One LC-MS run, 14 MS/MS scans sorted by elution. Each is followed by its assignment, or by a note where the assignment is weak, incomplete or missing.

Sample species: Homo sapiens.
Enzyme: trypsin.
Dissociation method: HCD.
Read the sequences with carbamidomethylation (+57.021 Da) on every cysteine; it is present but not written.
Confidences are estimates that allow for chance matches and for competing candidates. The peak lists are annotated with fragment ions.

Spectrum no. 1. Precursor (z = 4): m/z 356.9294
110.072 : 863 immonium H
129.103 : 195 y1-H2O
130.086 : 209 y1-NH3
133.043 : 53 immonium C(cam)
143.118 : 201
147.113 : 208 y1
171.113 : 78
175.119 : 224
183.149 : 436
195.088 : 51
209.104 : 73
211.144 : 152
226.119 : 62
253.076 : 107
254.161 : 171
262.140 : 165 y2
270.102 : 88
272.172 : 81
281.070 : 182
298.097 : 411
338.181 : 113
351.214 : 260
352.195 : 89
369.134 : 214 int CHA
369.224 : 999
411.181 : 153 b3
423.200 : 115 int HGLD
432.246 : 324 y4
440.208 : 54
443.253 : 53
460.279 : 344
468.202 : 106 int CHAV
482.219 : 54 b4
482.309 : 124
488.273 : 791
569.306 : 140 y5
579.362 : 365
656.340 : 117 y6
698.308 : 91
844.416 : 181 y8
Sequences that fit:
1. ICHAVSTSHGLDK (prob. 0.99)
Likely co-fragmented peptide: RPPHPLPPR, 3+, precursor 356.21. Ions: 175.119 -> y1, 254.161 -> b2, 272.172 -> y2, 351.214 -> b3, 369.224 -> y3, 482.309 -> y4, 488.273 -> b4, 579.362 -> y5

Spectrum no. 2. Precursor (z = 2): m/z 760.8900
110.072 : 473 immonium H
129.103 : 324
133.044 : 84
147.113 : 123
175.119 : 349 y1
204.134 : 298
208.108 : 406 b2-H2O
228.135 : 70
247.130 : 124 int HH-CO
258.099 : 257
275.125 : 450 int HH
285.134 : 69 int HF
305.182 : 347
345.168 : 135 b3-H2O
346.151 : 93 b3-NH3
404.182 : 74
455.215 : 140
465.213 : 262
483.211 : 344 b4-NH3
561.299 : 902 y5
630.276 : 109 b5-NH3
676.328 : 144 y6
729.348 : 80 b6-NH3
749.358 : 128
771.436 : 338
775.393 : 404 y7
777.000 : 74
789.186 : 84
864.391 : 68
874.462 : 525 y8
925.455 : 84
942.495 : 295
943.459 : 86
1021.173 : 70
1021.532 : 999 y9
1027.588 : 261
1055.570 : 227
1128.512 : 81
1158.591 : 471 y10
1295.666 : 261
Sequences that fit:
1. QPHHFVVDGELSR (prob. 0.90)
Likely co-fragmented peptide: SRVITVDGNICTGK, 2+, precursor 760.40. Ions: 147.113 -> y1, 204.134 -> y2, 305.182 -> y3, 465.213 -> y4, 749.358 -> y7, 771.436 -> b7, 864.391 -> y8, 942.495 -> b9

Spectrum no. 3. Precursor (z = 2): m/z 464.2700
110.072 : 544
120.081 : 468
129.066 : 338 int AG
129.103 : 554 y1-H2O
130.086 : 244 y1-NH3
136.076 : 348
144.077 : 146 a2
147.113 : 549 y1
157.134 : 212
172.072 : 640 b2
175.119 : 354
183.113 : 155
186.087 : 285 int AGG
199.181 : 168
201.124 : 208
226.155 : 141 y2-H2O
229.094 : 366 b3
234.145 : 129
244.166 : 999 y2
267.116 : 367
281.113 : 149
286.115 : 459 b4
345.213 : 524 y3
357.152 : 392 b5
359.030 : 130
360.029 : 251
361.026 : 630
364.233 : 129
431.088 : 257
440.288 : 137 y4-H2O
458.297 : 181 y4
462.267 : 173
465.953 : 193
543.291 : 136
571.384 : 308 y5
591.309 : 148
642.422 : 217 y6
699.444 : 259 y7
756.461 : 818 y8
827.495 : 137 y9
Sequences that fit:
1. (+43.01)-GAGGALLTPK (prob. 0.90)

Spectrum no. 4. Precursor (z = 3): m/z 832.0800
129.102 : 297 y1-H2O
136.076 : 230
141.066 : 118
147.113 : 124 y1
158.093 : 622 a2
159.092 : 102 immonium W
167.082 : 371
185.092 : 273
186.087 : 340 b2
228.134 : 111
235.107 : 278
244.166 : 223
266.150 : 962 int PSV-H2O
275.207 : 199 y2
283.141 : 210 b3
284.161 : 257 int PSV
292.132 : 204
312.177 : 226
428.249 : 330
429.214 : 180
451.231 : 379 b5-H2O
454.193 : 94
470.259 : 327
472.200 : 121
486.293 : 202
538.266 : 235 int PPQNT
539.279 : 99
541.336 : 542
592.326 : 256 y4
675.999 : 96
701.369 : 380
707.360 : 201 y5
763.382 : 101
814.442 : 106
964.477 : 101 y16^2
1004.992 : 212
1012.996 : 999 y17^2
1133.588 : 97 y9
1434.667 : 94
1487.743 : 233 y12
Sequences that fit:
1. NAPSVPPQNTPQEAQQVDMWKK via the M+1 peak (prob. 0.90)

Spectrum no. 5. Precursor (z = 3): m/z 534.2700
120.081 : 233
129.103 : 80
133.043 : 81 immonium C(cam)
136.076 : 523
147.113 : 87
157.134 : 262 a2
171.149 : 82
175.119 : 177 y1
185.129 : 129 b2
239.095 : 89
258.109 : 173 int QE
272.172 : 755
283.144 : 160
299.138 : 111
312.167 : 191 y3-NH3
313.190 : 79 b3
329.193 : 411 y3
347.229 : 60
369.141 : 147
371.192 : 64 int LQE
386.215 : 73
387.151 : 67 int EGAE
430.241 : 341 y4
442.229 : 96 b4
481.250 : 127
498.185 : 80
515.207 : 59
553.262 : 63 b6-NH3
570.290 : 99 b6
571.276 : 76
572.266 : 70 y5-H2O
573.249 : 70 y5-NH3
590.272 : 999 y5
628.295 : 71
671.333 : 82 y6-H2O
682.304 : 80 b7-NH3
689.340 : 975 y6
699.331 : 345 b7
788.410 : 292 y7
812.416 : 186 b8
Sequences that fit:
1. ALQEGAEIVVCTPGR via the M+1 peak (prob. 0.90)

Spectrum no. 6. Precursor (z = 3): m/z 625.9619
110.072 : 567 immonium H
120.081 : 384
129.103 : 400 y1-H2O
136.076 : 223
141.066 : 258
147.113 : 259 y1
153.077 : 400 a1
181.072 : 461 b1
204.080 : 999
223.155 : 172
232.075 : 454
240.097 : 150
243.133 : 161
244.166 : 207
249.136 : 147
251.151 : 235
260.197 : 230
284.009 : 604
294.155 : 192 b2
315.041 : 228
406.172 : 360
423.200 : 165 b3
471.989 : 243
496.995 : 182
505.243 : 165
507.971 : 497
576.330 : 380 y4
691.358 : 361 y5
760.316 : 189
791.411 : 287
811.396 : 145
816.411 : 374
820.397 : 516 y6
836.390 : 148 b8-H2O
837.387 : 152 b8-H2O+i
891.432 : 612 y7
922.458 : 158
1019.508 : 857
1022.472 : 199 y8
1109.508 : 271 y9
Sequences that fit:
1. (+43.01)-HLEVSSASMAEDLCRK (prob. 0.99)

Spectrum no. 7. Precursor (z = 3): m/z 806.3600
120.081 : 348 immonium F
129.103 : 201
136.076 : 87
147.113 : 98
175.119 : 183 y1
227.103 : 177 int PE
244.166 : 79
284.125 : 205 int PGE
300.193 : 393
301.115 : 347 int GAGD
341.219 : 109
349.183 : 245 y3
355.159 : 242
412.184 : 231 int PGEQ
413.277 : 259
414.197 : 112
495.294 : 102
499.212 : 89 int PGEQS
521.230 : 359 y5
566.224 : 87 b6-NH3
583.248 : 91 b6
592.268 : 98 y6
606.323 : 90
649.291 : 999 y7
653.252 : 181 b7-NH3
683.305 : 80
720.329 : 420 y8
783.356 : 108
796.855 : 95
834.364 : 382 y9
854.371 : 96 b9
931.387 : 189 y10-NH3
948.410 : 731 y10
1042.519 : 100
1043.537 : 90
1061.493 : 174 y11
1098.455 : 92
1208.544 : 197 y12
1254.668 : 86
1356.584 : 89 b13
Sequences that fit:
1. GNPGEQSPSPEQ(+0.98)FINNAGAGDSSR (prob. 0.75)
2. GN(+0.98)PGEQSPSPEQFINNAGAGDSSR (prob. 0.10)
3. GNPGEQ(+0.98)SPSPEQFINNAGAGDSSR (prob. 0.10)

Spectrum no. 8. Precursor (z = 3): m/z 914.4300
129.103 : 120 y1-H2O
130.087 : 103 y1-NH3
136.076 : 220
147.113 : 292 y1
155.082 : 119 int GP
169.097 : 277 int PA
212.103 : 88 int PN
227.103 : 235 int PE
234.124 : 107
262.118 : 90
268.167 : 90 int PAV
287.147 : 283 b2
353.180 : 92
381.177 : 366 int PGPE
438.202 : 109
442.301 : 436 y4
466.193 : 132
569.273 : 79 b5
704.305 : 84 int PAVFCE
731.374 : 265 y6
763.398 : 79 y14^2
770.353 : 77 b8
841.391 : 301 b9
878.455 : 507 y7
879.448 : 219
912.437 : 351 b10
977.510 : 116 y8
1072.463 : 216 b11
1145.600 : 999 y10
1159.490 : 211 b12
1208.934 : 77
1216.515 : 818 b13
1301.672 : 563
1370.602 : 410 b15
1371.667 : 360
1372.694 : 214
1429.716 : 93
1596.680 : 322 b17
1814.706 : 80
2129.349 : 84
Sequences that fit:
1. (+43.01)-SRPNASGGAACSGPGPEPAVFCEPVVK (prob. 0.99)

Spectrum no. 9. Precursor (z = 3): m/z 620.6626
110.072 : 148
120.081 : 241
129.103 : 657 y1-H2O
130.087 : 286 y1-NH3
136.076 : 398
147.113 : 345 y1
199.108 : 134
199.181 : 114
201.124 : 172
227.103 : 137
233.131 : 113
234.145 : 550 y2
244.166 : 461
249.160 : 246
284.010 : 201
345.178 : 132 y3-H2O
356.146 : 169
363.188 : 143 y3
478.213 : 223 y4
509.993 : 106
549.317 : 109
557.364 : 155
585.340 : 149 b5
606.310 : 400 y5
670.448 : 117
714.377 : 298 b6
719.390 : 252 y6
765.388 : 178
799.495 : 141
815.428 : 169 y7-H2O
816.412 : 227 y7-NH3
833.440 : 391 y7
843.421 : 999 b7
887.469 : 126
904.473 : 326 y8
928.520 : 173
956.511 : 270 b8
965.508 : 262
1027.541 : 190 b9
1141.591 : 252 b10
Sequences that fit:
1. VSRLEEELANLKDESK (prob. 0.99)

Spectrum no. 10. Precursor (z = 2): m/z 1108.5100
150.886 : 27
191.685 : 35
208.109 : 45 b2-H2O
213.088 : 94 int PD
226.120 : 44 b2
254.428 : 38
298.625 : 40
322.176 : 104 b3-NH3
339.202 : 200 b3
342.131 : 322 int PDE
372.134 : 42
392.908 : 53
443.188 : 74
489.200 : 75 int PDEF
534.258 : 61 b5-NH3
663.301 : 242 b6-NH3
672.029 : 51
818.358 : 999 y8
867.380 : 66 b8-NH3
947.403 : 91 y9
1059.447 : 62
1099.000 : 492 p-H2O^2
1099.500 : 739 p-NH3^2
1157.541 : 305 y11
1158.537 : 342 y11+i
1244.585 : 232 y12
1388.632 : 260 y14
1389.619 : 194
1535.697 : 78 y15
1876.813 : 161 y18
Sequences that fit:
1. QPLPDEFGSSPLEPGACNGSR via the M+1 peak (prob. 0.90)

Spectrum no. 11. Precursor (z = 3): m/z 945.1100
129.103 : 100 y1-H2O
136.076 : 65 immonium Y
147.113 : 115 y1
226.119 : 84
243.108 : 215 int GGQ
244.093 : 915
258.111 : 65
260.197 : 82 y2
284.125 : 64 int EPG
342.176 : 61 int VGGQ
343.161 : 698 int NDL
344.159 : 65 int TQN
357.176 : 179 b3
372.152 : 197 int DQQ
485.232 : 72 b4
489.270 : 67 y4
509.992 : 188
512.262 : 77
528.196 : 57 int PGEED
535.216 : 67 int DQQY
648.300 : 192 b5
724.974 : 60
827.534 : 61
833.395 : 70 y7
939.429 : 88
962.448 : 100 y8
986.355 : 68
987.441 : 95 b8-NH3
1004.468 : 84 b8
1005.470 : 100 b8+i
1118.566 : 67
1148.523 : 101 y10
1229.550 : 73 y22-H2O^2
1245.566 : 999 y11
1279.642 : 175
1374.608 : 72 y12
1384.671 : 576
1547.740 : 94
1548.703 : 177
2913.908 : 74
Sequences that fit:
1. IDQQYLNEIVGGQEPGEEDTQNDLK via the M+1 peak (prob. 0.85)
2. anything else (prob. 0.15)

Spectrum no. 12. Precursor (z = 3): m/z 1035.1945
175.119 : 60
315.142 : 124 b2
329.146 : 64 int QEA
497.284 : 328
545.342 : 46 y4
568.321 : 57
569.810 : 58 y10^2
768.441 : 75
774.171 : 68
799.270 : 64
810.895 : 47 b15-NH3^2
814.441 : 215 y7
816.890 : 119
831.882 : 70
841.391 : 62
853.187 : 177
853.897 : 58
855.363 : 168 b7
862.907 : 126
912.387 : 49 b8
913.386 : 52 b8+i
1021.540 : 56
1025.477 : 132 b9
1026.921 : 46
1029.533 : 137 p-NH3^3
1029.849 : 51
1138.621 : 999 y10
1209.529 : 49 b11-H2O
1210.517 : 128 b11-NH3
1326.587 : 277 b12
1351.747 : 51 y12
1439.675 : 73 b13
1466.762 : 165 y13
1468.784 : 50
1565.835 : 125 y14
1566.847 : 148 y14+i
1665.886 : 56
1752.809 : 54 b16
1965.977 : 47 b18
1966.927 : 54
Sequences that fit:
1. (+43.01)-DRPQEADGIDSVIVVDNVPQVGPDRLEK (prob. 0.90)

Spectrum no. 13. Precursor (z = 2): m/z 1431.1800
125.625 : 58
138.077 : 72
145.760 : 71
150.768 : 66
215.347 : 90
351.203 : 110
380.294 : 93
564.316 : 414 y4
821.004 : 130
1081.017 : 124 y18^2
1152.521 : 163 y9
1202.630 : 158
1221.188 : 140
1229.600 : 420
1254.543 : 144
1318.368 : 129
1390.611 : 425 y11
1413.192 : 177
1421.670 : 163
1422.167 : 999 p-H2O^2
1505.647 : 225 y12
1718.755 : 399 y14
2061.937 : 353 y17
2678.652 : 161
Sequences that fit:
1. STVDGLQVTQ(+0.98)LNVDHTTENEDELFR (prob. 0.80)
2. STVDGLQVTQLNVDHTTENEDELFR via the M+1 peak (prob. 0.05)
3. anything else (prob. 0.15)

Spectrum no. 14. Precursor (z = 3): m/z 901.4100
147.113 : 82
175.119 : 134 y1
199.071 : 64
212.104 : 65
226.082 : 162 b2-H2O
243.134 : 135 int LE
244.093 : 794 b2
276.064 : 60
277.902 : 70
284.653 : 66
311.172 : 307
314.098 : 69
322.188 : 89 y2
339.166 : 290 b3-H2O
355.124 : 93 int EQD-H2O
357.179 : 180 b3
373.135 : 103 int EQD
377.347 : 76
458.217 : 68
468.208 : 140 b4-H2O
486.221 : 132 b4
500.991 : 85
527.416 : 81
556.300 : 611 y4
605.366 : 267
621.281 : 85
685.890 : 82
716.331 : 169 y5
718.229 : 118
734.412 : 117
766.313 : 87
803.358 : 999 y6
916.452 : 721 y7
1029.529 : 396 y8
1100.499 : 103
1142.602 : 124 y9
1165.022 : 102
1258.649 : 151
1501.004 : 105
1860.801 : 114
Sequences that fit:
1. ENLEQDLGDDNSNDLLLSCPHFR via the M+1 peak (prob. 0.80)
2. anything else (prob. 0.20)